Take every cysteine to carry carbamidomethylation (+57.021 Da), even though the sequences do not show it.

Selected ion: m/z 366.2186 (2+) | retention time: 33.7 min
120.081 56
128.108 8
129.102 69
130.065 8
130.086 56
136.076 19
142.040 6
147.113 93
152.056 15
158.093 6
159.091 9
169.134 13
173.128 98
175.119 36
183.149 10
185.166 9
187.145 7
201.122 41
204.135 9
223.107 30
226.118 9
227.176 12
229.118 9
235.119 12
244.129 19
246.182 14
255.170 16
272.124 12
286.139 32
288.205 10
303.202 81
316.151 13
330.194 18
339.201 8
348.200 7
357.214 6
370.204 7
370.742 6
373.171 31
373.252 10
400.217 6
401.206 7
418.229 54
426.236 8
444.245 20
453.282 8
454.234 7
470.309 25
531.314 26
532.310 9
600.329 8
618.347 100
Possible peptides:
#1 ISIDGVK (prob. 99%)
Mods: none
Monoisotopic mass: 730.4225 Da
Intensity explained: 62%
Cleavages seen: 6 of 6
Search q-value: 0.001
Source protein: Pseudouridine synthase (rluB, B4EW31)
Location: 35-41
Observed mass: 730.423 Da
Ion assignments:
120.081 56 ?
128.108 8 ?
129.102 69 y1-H2O
130.065 8 ?
130.086 56 y1-NH3
136.076 19 ?
142.040 6 ?
147.113 93 y1
152.056 15 ?
158.093 6 ?
159.091 9 ?
169.134 13 ?
173.128 98 a2
175.119 36 ?
183.149 10 ?
185.166 9 ?
187.145 7 ?
201.122 41 b2
204.135 9 ?
223.107 30 ?
226.118 9 ?
227.176 12 ?
229.118 9 int. ID
235.119 12 ?
244.129 19 ?
246.182 14 y2
255.170 16 ?
272.124 12 int. DGV
286.139 32 int. IDG
288.205 10 ?
303.202 81 y3
316.151 13 int. SID
330.194 18 ?
339.201 8 ?
348.200 7 ?
357.214 6 p-H2O 2+
370.204 7 ?
370.742 6 ?
373.171 31 int. SIDG
373.252 10 ?
400.217 6 y4-H2O
401.206 7 y4-NH3
418.229 54 y4
426.236 8 ?
444.245 20 ?
453.282 8 ?
454.234 7 ?
470.309 25 ?
531.314 26 y5
532.310 9 ?
600.329 8 ?
618.347 100 y6

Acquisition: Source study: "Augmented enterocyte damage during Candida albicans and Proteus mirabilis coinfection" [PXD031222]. Organisms in this study: Candida albicans and Proteus mirabilis HI4320. Experimental condition: strain: HI4320; medium: KBM cell culture medium; treatment: none (unconditioned medium); time: 5 h. The digestion used trypsin. The peptides were measured on Q Exactive HF.